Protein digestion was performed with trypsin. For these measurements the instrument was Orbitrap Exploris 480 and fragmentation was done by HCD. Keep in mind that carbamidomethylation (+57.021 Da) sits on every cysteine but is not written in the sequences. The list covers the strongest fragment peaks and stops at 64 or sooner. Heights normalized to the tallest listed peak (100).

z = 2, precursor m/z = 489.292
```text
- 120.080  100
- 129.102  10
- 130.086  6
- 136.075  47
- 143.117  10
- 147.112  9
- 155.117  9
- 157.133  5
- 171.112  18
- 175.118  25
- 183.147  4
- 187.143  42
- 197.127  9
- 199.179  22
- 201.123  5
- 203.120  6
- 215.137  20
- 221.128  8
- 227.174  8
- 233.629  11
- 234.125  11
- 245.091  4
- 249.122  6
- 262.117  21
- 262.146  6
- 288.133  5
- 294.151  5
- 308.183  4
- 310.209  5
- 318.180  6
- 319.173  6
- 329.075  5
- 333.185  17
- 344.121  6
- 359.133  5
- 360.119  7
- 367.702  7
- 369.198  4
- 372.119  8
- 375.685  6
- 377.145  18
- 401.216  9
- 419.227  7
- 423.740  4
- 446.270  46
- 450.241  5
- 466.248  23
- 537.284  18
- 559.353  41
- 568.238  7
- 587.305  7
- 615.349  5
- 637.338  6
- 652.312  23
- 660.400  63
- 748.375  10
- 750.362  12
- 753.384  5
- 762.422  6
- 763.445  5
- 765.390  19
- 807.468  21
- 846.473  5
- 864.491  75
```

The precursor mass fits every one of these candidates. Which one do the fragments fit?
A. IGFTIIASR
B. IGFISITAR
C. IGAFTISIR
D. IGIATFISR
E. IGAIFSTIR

A fits best.

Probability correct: 99%
Interpreted peaks:
120.080 → imm(F)
143.117 → a2
171.112 → b2
175.118 → y1
187.143 → internal TI-CO
197.127 → internal TI-H2O
199.179 → internal II-CO
215.137 → internal TI
221.128 → internal FT-CO
227.174 → internal II
249.122 → internal FT
262.146 → y2
318.180 → b3
333.185 → y3
401.216 → b4-H2O
419.227 → b4
423.740 → y8-H2O(2+)
446.270 → y4
559.353 → y5
660.400 → y6
807.468 → y7
846.473 → y8-H2O
864.491 → y8